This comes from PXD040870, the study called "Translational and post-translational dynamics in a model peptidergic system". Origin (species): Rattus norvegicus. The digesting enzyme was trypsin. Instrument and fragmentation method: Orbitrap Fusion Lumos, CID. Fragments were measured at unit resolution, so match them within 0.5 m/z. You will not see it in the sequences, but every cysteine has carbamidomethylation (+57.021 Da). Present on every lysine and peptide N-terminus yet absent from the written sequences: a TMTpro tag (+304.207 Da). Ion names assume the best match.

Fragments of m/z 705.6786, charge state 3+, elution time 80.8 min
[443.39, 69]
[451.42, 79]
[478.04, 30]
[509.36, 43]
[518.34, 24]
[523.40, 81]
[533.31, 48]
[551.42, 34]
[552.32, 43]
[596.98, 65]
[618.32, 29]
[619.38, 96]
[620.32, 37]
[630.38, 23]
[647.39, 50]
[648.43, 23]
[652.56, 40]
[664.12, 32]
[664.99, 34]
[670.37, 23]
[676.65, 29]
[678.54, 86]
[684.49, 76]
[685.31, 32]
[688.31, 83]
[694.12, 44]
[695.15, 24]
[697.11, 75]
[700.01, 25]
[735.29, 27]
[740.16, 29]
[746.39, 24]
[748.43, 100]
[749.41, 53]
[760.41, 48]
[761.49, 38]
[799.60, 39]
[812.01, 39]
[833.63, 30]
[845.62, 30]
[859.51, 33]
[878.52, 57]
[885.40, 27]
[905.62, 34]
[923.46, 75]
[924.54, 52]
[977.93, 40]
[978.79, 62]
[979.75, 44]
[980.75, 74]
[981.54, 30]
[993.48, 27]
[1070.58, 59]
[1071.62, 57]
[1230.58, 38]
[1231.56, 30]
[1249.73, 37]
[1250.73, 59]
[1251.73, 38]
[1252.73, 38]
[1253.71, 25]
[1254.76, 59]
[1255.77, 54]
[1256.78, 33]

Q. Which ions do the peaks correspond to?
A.
m/z 748.43: b4
m/z 619.38: b3
m/z 678.54: b8^2+
m/z 523.40: b6^2+
m/z 684.49: y10^2+
m/z 923.46: y7
m/z 443.39: b5^2+
m/z 596.98: b7^2+
m/z 1070.58: y8
m/z 749.41: b4 isotope
m/z 924.54: y7 isotope
m/z 647.39: y5
m/z 760.41: y6
m/z 799.60: b10^2+
m/z 1230.58: y9
m/z 620.32: b3 isotope
m/z 1231.56: y9 isotope
m/z 885.40: b5
m/z 735.29: b9^2+
m/z 700.01: p-H2O^3+
m/z 518.34: y4
m/z 648.43: y5 isotope
m/z 630.38: y5-NH3

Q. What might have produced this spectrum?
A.
  NAEEHCFYIEETLR (confidence 99%)

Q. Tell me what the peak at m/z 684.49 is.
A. m/z 684.49 is labelled y10^2+, which refers to the last 10 residues (HCFYIEETLR), charge 2+.